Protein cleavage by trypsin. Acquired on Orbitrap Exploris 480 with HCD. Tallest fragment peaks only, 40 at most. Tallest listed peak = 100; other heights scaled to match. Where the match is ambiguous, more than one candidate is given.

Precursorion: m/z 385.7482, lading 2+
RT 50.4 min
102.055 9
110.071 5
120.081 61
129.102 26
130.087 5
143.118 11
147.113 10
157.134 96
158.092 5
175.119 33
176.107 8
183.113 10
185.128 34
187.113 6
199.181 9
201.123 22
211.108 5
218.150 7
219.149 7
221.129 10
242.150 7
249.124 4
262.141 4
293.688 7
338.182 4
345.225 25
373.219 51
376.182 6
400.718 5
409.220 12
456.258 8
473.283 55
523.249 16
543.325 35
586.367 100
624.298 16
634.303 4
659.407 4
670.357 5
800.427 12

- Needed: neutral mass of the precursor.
  A neutral mass of 769.482 Da follows from (m/z − 1.00728) × 2.

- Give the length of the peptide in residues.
  7 amino acid residues.

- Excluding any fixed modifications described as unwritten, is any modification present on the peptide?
  None to report.

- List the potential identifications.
  AIIQAVR, 90%

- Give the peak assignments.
  175.12: y1 +R; 345.23: y3 +AV; 473.28: y4 +Q; 586.37: y5 +I; 293.69: y5²⁺; 185.13: b2 +AI; 158.09: y1-NH3; 456.26: y4-NH3; 157.13: a2; 242.15: internal IQ

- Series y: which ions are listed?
  y1, y3, y4 and y5.

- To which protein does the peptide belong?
  Shikimate dehydrogenase (NADP(+)) (aroE, Q1MNF4, Rhizobium johnstonii), residues 143 to 149; it is shared, with other genes numbering 4.